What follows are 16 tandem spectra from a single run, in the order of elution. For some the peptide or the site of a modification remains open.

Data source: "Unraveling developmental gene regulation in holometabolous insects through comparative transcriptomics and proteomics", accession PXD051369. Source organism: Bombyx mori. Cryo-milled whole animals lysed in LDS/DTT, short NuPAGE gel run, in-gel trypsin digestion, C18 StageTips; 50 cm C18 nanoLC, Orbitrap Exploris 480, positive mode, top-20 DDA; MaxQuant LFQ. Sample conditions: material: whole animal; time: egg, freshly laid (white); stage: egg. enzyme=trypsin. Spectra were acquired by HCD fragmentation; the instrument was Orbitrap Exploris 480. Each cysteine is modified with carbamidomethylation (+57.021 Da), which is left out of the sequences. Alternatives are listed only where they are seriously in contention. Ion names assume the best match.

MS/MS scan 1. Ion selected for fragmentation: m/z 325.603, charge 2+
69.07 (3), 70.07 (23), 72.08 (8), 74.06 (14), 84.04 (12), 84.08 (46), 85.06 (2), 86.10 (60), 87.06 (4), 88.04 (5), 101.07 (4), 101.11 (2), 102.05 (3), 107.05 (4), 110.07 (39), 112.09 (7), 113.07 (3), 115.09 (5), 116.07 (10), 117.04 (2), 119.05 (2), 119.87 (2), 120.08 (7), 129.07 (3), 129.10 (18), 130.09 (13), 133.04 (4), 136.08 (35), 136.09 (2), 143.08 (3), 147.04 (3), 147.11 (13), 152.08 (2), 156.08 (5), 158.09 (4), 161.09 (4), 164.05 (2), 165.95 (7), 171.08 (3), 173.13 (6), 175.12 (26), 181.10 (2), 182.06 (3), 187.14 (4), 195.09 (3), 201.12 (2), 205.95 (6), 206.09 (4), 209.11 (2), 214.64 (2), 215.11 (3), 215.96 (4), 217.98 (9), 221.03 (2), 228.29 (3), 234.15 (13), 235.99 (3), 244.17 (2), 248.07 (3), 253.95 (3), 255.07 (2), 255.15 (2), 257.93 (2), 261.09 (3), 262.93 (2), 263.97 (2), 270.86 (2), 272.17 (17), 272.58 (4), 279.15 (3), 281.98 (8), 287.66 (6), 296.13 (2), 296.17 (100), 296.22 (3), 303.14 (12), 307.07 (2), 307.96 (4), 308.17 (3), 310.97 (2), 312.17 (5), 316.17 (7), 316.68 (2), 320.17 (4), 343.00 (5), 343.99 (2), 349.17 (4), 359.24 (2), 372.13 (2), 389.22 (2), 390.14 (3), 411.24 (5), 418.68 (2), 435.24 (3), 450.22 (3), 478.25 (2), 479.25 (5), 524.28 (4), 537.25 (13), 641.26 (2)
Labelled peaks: -
Top candidate: not identified

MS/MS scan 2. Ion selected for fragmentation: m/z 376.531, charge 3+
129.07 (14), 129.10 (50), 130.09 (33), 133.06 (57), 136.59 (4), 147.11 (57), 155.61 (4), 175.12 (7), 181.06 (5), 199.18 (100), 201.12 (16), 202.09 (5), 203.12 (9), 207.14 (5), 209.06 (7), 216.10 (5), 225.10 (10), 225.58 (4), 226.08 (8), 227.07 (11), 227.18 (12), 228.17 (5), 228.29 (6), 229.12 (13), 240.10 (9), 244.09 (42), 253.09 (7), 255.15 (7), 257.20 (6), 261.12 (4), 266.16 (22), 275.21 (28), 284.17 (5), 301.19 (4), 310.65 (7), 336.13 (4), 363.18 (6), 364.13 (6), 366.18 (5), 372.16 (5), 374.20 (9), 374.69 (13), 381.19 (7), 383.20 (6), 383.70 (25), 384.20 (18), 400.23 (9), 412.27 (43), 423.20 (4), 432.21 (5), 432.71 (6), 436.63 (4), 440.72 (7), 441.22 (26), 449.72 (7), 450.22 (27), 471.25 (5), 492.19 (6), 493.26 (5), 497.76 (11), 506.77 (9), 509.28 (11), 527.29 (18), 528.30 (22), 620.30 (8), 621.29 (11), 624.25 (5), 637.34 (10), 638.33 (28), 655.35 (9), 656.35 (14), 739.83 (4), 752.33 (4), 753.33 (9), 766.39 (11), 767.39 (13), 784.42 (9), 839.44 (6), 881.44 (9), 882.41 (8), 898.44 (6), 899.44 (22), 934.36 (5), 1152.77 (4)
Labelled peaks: -
Top candidate: no reliable match

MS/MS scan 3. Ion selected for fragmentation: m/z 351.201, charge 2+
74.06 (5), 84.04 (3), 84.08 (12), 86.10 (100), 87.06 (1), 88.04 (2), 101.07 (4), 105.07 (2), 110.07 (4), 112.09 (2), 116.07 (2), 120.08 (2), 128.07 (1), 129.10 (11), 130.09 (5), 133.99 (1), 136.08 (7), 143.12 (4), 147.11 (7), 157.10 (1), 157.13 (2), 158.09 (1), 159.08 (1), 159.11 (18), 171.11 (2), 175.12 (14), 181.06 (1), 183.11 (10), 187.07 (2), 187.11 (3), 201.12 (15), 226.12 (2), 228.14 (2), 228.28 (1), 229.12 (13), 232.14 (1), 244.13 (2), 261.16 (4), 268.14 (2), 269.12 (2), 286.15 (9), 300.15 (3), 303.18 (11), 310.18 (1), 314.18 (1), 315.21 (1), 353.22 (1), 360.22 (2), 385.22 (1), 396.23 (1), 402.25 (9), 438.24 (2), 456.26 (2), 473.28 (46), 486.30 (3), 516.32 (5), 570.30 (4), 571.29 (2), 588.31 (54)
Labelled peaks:
86.10,immonium L/I
88.04,immonium D
112.09,immonium R-NH3
129.10,internal VG-CO
143.12,internal AV-CO
157.10,internal VG
158.09,y(1)-NH3
159.08,internal DA-CO
171.11,internal AV
175.12,y(1)
187.07,internal DA
201.12,a(2)
228.14,internal AVG
229.12,b(2)
232.14,y(2)
300.15,b(3)
314.18,y(3)-NH3
385.22,y(4)-NH3
402.25,y(4)
456.26,y(5)-NH3
473.28,y(5)
570.30,y(6)-H2O
571.29,y(6)-NH3
588.31,y(6)
Top candidate: LDAAVGR
Confidence: fair
Alternative assignments: none close

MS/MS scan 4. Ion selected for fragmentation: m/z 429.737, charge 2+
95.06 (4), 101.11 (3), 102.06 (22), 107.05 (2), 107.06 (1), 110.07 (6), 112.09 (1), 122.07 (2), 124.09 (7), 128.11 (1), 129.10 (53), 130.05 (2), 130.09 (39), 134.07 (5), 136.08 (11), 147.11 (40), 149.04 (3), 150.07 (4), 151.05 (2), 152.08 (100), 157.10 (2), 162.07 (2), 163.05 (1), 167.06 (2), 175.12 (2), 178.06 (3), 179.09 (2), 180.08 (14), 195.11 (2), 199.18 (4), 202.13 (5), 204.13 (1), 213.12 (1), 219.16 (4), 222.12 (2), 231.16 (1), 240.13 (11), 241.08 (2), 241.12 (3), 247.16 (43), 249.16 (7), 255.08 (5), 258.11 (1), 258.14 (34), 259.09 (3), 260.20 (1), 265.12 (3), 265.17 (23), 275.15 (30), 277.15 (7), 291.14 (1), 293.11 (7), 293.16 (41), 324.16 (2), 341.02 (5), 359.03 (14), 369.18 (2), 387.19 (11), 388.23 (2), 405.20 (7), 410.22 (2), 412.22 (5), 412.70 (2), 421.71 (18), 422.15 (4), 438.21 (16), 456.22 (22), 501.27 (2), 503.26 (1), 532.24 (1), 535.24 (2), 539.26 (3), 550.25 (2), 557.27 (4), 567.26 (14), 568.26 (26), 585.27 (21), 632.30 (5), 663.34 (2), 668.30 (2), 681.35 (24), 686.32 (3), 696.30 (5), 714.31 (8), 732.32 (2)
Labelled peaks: -
Top candidate: no confident match

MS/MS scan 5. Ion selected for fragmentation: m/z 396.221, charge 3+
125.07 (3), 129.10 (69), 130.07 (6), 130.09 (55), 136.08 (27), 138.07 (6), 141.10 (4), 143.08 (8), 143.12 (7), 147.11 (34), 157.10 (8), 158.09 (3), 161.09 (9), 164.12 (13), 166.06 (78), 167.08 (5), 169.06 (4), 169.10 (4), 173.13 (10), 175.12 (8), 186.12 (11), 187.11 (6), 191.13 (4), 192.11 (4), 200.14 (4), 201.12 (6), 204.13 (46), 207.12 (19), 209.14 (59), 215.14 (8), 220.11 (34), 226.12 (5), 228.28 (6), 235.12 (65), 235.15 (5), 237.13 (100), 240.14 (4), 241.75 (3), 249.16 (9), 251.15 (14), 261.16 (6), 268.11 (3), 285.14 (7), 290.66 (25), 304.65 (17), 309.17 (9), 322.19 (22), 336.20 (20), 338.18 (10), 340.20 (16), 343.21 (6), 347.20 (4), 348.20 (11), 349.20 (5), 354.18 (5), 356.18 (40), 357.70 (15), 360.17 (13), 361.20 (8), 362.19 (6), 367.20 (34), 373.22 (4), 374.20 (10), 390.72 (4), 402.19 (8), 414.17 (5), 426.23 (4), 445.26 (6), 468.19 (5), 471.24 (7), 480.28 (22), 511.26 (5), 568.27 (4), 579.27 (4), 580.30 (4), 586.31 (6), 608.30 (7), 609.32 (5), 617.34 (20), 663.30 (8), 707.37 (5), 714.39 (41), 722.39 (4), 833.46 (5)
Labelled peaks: -
Top candidate: unknown

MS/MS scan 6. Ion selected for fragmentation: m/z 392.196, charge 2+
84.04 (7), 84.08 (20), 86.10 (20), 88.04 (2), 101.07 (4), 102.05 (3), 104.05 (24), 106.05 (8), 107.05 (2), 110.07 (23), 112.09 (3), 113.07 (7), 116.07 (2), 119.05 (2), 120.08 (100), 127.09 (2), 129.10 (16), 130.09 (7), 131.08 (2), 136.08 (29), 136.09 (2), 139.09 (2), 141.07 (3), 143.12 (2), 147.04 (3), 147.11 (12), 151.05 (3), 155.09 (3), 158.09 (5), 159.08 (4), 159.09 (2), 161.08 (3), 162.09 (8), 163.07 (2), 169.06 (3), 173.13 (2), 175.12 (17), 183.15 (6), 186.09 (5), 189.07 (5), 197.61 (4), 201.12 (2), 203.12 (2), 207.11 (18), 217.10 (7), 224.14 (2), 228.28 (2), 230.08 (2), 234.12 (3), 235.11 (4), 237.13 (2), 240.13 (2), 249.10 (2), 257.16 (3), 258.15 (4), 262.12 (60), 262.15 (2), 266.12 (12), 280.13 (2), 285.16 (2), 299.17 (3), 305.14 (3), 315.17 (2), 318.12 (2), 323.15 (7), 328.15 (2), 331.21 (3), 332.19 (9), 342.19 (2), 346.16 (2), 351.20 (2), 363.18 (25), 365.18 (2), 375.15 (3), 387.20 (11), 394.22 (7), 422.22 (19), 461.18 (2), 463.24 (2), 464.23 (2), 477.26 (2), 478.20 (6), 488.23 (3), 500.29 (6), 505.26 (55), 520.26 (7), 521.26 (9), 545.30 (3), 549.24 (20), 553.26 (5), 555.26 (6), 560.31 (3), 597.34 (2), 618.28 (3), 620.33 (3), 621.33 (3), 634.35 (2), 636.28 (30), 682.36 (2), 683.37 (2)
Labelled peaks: -
Top candidate: not identified

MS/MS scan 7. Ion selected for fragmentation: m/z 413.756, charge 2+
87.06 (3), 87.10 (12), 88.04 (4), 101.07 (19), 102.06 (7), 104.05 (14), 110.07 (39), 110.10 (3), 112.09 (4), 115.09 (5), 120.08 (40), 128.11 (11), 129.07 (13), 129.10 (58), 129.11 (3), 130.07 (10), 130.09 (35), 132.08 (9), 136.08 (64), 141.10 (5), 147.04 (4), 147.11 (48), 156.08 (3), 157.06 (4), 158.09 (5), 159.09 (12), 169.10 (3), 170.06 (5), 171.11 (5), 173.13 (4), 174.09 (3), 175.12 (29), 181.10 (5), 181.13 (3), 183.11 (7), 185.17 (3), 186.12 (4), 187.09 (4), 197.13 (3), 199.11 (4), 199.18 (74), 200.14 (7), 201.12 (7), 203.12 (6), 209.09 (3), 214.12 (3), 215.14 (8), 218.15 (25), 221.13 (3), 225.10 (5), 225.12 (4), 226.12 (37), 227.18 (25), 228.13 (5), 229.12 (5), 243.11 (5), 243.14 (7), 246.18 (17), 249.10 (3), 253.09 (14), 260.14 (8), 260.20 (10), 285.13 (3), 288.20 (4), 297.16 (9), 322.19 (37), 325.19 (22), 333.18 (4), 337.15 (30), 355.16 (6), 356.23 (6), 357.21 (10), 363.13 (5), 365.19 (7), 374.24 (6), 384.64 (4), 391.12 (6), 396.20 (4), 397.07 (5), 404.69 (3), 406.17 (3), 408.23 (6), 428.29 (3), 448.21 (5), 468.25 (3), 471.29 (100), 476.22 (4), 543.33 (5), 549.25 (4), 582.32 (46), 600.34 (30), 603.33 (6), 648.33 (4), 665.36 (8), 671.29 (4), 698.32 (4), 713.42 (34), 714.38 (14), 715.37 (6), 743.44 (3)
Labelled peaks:
101.07,immonium Q
102.06,immonium E
129.10,y(1)-H2O
130.09,y(1)-NH3
147.11,y(1)
199.18,a(2)
227.18,b(2)
246.18,y(2)
325.19,internal PQV
337.15,internal EPQ-H2O
355.16,internal EPQ
356.23,y(3)-H2O
357.21,y(6)²⁺
374.24,y(3)
468.25,internal LEPQ
471.29,y(4)
582.32,y(5)-H2O
600.34,y(5)
713.42,y(6)
Top candidate: ILEPQVK
Confidence: good
Alternative assignments: none close
Monoisotopic mass: 825.4960 Da; Share of listed intensity explained: 46%; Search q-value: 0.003; Residues the ladder does not order: none

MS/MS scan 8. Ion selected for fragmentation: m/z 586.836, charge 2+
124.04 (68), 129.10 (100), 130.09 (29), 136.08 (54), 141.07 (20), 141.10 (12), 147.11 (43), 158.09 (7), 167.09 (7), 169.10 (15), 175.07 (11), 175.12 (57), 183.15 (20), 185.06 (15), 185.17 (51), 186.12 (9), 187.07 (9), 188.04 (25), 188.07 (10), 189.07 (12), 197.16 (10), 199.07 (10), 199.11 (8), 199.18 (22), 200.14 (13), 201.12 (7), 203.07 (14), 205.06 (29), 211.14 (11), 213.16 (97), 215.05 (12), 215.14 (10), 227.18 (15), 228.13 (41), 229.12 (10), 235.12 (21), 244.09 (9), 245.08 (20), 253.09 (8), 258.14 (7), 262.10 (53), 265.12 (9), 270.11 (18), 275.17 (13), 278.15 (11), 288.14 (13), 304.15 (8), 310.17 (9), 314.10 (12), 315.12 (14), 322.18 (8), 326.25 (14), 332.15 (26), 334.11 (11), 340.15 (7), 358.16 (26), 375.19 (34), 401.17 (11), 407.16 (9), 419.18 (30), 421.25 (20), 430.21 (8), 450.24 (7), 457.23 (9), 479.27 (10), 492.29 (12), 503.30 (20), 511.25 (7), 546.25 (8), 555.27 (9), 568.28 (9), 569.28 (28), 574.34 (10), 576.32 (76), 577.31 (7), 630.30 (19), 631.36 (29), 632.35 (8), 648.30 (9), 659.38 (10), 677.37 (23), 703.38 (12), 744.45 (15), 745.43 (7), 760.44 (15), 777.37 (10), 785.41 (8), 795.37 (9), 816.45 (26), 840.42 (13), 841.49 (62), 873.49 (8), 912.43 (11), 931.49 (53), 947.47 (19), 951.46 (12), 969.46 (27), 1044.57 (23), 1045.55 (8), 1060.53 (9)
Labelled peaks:
158.09,y(1)-NH3
175.12,y(1)
574.34,y(5)
703.38,y(6)
816.45,y(7)
931.49,y(8)
1044.57,y(9)
Top candidate: KIDLEVQTAR
Confidence: good
Alternative assignments: none close
Monoisotopic mass: 1171.6561 Da; Share of listed intensity explained: 10%; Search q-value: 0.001; Organism: Bombyx mori; Residues the ladder does not order: V6-A9

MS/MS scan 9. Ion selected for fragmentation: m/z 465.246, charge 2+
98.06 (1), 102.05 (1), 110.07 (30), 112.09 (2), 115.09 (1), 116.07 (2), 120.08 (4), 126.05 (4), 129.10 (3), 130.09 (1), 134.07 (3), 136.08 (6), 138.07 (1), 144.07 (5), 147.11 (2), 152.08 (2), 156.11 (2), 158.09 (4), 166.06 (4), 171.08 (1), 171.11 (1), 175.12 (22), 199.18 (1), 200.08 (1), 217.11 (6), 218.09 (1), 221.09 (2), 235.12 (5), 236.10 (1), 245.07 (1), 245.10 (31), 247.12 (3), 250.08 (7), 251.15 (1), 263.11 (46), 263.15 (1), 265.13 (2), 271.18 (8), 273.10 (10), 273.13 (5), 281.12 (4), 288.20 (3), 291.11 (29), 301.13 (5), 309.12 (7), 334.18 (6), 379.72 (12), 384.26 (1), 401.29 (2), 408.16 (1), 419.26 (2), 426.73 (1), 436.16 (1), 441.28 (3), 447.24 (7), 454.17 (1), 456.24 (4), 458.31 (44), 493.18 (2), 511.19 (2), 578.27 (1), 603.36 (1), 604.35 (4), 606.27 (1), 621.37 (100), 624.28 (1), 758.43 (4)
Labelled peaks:
112.09,immonium R-NH3
158.09,y(1)-NH3
175.12,y(1)
271.18,y(2)-NH3
288.20,y(2)
384.26,y(3)-NH3
401.29,y(3)
441.28,y(4)-NH3
454.17,b(4)-H2O
456.24,parent-H2O²⁺
458.31,y(4)
511.19,b(5)-H2O
624.28,b(6)-H2O
Top candidate: PQDMGILR
Confidence: tentative
Alternative assignments: none close

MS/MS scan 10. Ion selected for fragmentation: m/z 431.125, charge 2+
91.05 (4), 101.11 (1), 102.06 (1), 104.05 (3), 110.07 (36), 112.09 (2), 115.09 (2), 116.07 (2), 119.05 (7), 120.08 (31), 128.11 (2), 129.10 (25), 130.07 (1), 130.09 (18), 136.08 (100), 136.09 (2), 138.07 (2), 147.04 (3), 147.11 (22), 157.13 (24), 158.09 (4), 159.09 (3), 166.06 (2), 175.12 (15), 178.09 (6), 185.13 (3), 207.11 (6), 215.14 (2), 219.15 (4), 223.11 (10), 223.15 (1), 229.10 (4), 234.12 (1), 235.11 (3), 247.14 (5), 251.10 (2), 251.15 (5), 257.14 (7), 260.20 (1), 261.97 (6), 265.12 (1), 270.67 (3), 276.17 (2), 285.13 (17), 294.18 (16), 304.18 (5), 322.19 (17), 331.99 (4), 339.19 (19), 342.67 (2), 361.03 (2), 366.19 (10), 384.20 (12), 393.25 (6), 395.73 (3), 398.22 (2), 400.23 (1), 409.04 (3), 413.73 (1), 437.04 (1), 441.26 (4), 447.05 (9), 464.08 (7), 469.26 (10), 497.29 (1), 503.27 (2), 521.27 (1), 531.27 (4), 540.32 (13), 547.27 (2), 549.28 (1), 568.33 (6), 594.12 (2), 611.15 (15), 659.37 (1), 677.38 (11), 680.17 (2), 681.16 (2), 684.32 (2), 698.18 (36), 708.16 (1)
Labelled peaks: -
Top candidate: no peptide assigned

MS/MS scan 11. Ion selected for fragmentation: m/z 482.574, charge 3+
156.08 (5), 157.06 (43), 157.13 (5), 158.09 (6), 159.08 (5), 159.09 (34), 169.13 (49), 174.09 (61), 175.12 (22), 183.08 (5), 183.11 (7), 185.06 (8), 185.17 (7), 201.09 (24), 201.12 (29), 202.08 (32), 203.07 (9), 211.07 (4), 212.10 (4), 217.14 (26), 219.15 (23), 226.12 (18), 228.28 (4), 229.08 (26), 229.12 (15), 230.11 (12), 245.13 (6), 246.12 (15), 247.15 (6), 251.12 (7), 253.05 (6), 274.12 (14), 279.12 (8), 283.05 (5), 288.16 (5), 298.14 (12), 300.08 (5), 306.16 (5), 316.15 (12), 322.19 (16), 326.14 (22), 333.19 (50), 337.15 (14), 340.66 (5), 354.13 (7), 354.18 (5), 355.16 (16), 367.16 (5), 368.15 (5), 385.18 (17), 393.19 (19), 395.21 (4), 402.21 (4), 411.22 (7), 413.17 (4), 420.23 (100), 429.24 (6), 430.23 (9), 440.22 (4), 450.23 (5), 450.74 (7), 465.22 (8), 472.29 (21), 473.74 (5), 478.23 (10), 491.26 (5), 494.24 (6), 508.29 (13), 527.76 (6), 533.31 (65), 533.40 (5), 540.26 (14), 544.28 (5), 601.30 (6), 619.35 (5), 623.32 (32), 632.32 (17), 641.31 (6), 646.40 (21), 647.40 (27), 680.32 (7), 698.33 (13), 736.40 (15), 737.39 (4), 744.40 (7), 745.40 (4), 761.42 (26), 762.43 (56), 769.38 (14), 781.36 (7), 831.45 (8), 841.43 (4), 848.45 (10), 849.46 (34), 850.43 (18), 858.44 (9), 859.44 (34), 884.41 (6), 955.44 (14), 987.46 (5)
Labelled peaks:
158.09,y(1)-NH3
175.12,y(1)
217.14,a(2)
245.13,b(2)
472.29,y(4)
478.23,y(8)²⁺
527.76,y(9)²⁺
601.30,y(10)²⁺
632.32,y(5)
769.38,y(6)
884.41,y(7)
955.44,y(8)
Top candidate: LMFVADHCPSLR
Confidence: good
Alternative assignments: none close
Monoisotopic mass: 1444.6955 Da; Share of listed intensity explained: 10%; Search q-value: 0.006; Organism: Bombyx mori; Residues the ladder does not order: L1-M2, P9-L11
Likely also present: NSDLISWK [z=2] - b(2) 202.08, y(2) 333.19, y(3) 420.23, y(4) 533.31, y(5) 646.40, y(6) 761.42, y(7) 848.45

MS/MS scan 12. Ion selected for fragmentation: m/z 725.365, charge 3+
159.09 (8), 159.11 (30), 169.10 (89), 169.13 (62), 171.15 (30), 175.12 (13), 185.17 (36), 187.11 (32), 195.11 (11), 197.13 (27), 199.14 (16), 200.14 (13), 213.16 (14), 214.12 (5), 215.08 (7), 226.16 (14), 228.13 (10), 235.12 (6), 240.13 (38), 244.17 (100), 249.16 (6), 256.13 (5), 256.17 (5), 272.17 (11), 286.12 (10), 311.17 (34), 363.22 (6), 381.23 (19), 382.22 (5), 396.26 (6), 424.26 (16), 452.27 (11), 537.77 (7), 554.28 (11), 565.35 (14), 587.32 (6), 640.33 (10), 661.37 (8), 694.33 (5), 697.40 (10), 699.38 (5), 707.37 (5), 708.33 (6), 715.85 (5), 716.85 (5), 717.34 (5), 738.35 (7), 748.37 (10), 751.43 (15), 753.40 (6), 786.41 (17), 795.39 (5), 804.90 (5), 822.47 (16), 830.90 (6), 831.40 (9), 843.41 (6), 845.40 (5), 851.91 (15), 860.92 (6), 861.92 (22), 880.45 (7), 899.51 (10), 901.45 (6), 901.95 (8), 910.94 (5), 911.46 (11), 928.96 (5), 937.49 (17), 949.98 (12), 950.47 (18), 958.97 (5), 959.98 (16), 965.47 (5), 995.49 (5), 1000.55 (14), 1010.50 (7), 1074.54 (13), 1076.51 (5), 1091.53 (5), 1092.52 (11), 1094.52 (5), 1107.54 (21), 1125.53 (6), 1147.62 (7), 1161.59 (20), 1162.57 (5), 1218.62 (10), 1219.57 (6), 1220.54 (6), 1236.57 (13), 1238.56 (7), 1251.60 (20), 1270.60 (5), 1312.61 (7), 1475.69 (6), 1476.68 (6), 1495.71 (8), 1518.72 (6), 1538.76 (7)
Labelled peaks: -
Top candidate: not identified

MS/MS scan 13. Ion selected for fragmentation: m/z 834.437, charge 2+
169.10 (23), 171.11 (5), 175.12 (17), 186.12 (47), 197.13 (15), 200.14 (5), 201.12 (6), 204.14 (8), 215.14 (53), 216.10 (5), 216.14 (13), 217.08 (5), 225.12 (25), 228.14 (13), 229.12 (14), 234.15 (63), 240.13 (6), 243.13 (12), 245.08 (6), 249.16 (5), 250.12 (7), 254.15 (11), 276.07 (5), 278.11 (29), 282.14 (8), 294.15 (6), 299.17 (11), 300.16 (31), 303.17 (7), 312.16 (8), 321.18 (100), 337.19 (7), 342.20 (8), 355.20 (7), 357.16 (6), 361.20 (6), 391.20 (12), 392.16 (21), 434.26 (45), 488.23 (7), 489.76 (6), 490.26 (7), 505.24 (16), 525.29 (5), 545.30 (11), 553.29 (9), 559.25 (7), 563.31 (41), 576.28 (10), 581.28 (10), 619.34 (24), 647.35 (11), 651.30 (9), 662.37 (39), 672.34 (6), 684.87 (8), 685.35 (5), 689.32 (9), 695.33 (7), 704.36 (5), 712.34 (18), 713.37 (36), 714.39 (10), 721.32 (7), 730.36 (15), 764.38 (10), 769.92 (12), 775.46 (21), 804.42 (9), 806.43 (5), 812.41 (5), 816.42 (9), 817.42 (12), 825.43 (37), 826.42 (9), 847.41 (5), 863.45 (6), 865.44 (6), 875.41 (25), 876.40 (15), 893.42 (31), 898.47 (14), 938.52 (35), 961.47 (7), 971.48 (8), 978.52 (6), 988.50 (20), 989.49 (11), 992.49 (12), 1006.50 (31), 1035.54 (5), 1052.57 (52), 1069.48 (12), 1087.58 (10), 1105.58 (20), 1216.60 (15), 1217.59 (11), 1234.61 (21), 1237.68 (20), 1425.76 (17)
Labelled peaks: -
Top candidate: not identified

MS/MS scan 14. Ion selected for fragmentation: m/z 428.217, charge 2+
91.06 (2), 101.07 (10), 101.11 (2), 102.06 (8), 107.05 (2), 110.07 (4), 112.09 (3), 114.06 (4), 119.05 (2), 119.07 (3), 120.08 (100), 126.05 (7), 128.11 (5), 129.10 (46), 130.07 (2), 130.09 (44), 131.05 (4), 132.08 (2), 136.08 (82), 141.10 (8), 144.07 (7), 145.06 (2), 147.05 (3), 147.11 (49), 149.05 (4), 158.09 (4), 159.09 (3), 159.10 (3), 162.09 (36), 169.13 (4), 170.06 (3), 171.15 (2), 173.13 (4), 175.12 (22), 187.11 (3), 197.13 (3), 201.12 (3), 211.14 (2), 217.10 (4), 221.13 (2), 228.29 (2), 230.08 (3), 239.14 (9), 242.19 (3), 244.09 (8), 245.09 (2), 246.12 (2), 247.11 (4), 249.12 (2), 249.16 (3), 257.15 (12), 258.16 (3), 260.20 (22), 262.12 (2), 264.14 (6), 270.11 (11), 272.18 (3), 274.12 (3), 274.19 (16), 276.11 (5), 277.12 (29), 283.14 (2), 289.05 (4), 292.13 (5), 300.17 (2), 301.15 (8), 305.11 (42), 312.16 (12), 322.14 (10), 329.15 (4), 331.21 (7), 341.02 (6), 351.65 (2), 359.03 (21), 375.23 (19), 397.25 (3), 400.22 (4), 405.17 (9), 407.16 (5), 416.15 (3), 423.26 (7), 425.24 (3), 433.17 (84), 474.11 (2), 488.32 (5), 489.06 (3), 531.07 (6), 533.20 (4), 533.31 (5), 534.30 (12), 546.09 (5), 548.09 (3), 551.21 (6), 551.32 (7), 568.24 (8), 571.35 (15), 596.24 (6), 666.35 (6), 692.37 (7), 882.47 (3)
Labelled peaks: -
Top candidate: unidentified

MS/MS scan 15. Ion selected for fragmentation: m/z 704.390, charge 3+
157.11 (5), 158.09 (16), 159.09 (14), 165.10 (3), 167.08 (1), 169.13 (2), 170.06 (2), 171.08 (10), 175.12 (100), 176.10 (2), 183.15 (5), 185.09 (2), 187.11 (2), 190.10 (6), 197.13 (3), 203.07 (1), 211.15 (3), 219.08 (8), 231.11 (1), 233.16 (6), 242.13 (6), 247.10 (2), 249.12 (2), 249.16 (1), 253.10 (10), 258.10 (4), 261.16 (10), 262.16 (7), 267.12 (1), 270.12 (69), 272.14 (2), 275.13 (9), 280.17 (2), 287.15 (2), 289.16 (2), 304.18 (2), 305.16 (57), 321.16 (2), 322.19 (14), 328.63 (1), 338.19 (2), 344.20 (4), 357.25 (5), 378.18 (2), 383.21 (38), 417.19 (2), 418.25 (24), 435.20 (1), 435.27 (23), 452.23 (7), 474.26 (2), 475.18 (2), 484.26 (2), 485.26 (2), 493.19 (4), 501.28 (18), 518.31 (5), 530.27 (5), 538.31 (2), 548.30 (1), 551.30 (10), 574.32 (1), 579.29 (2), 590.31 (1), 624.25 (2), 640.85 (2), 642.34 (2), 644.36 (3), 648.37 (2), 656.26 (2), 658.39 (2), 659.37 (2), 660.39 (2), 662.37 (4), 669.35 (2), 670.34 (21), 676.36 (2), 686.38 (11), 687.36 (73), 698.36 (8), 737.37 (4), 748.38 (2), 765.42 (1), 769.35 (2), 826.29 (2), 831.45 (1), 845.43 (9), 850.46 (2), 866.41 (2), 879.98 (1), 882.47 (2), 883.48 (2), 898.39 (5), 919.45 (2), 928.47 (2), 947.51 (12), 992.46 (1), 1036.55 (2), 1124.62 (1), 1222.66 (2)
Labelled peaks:
157.11,y(1)-H2O
158.09,y(1)-NH3
159.09,immonium W
165.10,y(3)-H2O²⁺
175.12,y(1)
322.19,internal LHA
435.27,internal LHAL
474.26,y(8)²⁺
538.31,y(9)²⁺
551.30,a(6)
579.29,b(6)
590.31,y(5)
737.37,y(6)
850.46,y(7)
947.51,y(8)
1036.55,b(11)
Top candidate: GAELHALSSAVKPLFGWTAR
Confidence: speculative
Alternative assignments: none close

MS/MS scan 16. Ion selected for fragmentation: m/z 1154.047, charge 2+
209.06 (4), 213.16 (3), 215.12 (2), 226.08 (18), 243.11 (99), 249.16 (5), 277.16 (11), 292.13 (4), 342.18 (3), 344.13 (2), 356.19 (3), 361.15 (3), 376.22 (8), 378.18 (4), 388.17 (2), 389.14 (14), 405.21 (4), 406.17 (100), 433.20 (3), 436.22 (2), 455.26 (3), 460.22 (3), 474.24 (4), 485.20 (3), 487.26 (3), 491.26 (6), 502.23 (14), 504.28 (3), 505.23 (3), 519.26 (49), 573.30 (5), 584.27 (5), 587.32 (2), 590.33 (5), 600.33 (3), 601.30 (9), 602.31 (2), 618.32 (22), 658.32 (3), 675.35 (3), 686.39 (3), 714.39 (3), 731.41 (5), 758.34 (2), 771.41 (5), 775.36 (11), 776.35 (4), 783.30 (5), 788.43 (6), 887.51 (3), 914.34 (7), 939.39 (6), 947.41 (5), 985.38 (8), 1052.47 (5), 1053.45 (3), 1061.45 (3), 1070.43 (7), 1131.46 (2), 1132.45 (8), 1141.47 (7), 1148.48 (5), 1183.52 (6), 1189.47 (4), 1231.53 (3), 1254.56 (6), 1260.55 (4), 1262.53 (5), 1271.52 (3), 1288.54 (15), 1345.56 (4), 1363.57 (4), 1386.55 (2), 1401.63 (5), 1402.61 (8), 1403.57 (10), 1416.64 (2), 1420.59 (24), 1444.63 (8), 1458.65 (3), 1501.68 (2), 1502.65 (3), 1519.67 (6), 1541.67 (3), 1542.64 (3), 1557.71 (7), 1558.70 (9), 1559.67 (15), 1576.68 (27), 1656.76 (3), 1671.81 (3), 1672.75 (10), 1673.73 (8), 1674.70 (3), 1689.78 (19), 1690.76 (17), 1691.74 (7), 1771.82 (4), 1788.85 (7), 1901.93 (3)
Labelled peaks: -
Top candidate: not identified